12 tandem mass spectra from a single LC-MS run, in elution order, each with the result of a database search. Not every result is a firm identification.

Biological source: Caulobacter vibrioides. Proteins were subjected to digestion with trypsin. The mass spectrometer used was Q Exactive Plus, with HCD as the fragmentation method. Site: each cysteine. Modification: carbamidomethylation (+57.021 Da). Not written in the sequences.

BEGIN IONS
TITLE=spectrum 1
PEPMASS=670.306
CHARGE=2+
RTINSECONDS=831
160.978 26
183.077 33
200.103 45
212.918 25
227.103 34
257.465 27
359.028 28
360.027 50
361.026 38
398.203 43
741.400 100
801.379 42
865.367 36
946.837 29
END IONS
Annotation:
  183.077 b2-NH3+
  200.103 b2+
  865.367 y8+
Match: AQFQGM(ox)TNEAAR
Estimated probability: 60%
Alternatives: something else (40%)

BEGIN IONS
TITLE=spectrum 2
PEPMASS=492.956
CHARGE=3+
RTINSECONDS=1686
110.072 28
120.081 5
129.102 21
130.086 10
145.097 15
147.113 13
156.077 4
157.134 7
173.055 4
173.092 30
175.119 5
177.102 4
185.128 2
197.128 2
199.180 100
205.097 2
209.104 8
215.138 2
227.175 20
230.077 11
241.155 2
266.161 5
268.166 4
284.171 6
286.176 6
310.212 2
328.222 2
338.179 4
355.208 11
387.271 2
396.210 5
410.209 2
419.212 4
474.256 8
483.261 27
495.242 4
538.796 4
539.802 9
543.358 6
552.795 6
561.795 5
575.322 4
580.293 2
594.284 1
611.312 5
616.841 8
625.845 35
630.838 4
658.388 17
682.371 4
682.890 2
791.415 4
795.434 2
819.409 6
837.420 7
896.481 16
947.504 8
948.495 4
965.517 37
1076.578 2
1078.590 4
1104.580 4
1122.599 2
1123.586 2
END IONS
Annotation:
  110.072 imm. H
  129.102 y1-H2O+
  130.086 y1-NH3+
  145.097 int(TA-CO)
  147.113 y1+
  157.134 int(AI-CO)
  173.092 int(TA)
  185.128 int(AI)
  197.128 int(IT-H2O)
  199.180 a2+
  209.104 int(AH)
  215.138 int(IT)
  227.175 b2+
  266.161 y2-H2O+
  268.166 int(ITA-H2O)
  284.171 y2+
  286.176 int(ITA)
  310.212 b3-H2O+
  328.222 b3+
  338.179 y3-NH3+
  355.208 y3+
  474.256 y8-H2O++
  483.261 y8++
  539.802 y9++
  575.322 y10++
  611.312 int(PERID)
  616.841 y11-H2O++
  625.845 y11++
  947.504 y8-H2O+
  948.495 y8-NH3+
  965.517 y8+
  1078.590 y9+
Match: LITAIPERIDAHK
Estimated probability: 99%
Chemical formula: C66H113N19O19
Theoretical neutral mass: 1475.8460 Da
Protein match: 2-oxoglutarate dehydrogenase E1 component (sucA, A0A0H3C4B5)
Location: 602-614
Protein's organism: Caulobacter vibrioides
Looks chimeric with: DGGVDGVVIR/2 at m/z 493.77, with b2+ 173.055, y1+ 175.119, b3+ 230.077, y3+ 387.271, y5+ 543.358, y6+ 658.388

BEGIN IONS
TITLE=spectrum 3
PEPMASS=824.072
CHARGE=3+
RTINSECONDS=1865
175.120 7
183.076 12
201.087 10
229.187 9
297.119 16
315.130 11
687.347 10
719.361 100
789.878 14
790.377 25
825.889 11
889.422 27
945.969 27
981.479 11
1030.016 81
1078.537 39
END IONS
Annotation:
  175.120 y1+
  183.076 b2-H2O+
  201.087 b2+
  297.119 b3-H2O+
  315.130 b3+
  719.361 y20+++
  789.878 y14++
  790.377 y7-H2O+
  889.422 y16++
  945.969 y17++
  981.479 y18++
  1030.016 y19++
  1078.537 y20++
Match: EANPPALQAPTETDRANTEAFAR
Estimated probability: 90%
Chemical formula: C104H164N32O38
Theoretical neutral mass: 2469.1884 Da
Protein match: Lipoprotein (CCNA_01445, A0A0H3C6J5)
Location: 110-132
Protein's organism: Caulobacter vibrioides

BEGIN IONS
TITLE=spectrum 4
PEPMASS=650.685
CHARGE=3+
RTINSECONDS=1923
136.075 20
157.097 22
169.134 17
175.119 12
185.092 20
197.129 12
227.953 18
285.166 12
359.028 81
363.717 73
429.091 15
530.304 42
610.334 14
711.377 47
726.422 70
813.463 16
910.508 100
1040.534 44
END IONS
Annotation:
  157.097 int(GV)
  169.134 int(PV-CO)
  175.119 y1+
  185.092 int(PS)
  197.129 int(PV)
  285.166 b2+
  363.717 y7++
  530.304 y5+
  610.334 b5+
  711.377 b6+
  726.422 y7+
  813.463 y8+
  910.508 y9+
  1040.534 b9+
Match: QRLPDTITDPSPVAGVQR
Estimated probability: 90%
Chemical formula: C83H140N26O28
Theoretical neutral mass: 1949.0330 Da
Protein match: HipA-related phosphatidylinositol 3/4-kinase (CCNA_02821, A0A0H3CA27)
Location: 143-160
Protein's organism: Caulobacter vibrioides

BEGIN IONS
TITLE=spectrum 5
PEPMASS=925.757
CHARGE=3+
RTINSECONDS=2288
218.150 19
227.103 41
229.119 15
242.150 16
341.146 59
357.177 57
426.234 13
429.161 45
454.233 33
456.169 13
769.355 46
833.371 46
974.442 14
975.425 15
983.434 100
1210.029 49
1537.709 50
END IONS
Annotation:
  218.150 y2+
  227.103 int(PE)
  229.119 int(LD)
  242.150 b3+
  341.146 int(PEN)
  357.177 b4+
  426.234 a5+
  429.161 int(PESD)
  454.233 b5+
  769.355 y15++
  833.371 y9+
  974.442 y19-H2O++
  983.434 y19++
  1210.029 y23++
  1537.709 y15+
Match: AGLDPENLPESDPSKMNFGSGGNQDAK
Estimated probability: 90%
Chemical formula: C115H179N33O45S
Theoretical neutral mass: 2774.2454 Da
Protein match: Nitropropane dioxygenase/trans-enoyl-CoA reductase family protein (CCNA_02457, A0A0H3CC55)
Location: 253-279
Protein's organism: Caulobacter vibrioides

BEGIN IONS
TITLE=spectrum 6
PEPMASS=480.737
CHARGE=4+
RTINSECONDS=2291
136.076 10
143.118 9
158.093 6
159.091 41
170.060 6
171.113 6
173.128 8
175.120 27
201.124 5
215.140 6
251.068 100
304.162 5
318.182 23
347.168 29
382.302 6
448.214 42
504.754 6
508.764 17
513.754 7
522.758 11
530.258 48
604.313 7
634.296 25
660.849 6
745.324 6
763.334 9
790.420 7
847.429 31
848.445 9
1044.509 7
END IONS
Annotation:
  136.076 imm. Y
  158.093 y1-NH3+
  159.091 imm. W
  173.128 int(SL-CO)
  175.120 y1+
  201.124 int(SL)
  347.168 y3+
  448.214 y4+
  513.754 b9-H2O++
  522.758 b9++
  530.258 y9-NH3++
  634.296 y5+
  745.324 y6-H2O+
  763.334 y6+
  1044.509 b9+
Match: AKQHDYTSLIEWTGDR
Estimated probability: 90%
Chemical formula: C84H126N24O28
Theoretical neutral mass: 1918.9173 Da
Protein match: General stress protein 17O (CCNA_00990, A0A0H3C729)
Location: 2-17
Protein's organism: Caulobacter vibrioides

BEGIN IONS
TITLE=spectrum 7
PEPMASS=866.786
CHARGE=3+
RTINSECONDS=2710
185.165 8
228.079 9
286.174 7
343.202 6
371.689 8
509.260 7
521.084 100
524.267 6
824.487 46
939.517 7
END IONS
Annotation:
  286.174 b3+
  824.487 y8+
  939.517 y9+
Match: TALAM(ox)GGDRGVLITTDADPEPLAVAK
Estimated probability: 60%
Alternatives: something else (40%)

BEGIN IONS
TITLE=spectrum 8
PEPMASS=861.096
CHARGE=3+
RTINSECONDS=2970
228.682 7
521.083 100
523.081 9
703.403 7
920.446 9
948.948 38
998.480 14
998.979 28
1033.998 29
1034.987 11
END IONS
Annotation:
  703.403 y6+
  920.446 y16++
  948.948 y17++
  998.480 y18++
  998.979 y18++ M+1
  1033.998 y19++
Match: AGVSSLAVGMMTEGTTNRDNLTLSR
Estimated probability: 60%
Alternatives: something else (40%)

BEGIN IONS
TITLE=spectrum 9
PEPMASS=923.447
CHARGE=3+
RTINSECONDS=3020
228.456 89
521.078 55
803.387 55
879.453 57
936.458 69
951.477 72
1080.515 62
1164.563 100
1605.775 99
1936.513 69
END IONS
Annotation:
  936.458 b11+
  951.477 y9+
  1080.515 y10+
  1164.563 b13+
Match: AHGAGDASLVGVEPEGGAIEAQGFGWASK
Estimated probability: 60%
Alternatives: something else (40%)

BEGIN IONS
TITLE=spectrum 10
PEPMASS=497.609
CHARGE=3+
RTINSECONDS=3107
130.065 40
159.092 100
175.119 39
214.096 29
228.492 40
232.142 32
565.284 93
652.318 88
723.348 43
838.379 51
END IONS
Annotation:
  159.092 imm. W
  175.119 y1+
  565.284 y4+
  652.318 y5+
  723.348 y6+
  838.379 y7+
Match: GKLQLIDASGFWR
Estimated probability: 90%
Chemical formula: C69H107N19O18
Theoretical neutral mass: 1489.8041 Da
Protein match: site-specific DNA-methyltransferase (adenine-specific) (CCNA_00656, A0A0H3C6A9)
Location: 407-419
Protein's organism: Caulobacter vibrioides

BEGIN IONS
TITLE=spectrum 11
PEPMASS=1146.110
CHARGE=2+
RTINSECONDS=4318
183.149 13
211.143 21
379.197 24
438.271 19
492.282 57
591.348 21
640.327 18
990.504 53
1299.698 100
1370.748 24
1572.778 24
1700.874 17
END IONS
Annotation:
  183.149 int(PL-CO)
  211.143 int(PL)
  379.197 b4+
  438.271 int(PLVQ)
  492.282 b5+
  591.348 b6+
  640.327 int(PLVQSD)
  990.504 y10+
  1299.698 y13+
  1370.748 y14+
  1700.874 y17+
Match: (pyro)-QAVPLVQSDAPLVGTGMEAVVAR
Estimated probability: 90%
Chemical formula: C100H167N27O32S
Theoretical neutral mass: 2290.1991 Da
Protein match: DNA-directed RNA polymerase subunit beta (rpoB, B8GZW7)
Location: 695-717
Protein's organism: Caulobacter vibrioides

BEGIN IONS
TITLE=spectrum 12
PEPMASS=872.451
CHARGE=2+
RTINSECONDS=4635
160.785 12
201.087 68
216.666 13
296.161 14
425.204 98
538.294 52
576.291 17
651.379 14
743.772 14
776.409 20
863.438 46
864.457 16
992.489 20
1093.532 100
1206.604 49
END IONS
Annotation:
  201.087 int(AE)
  296.161 b3+
  425.204 b4+
  538.294 b5+
  576.291 y5+
  651.379 b6+
  776.409 y7+
  863.438 y8+
  992.489 y9+
  1093.532 y10+
  1206.604 y11+
Match: (pyro)-QIAELITESTVCGLAR
Estimated probability: 99%
Chemical formula: C74H126N20O26S
Theoretical neutral mass: 1742.8873 Da
Protein match: 2-isopropylmalate synthase (leuA, B8H607)
Location: 70-85
Protein's organism: Caulobacter vibrioides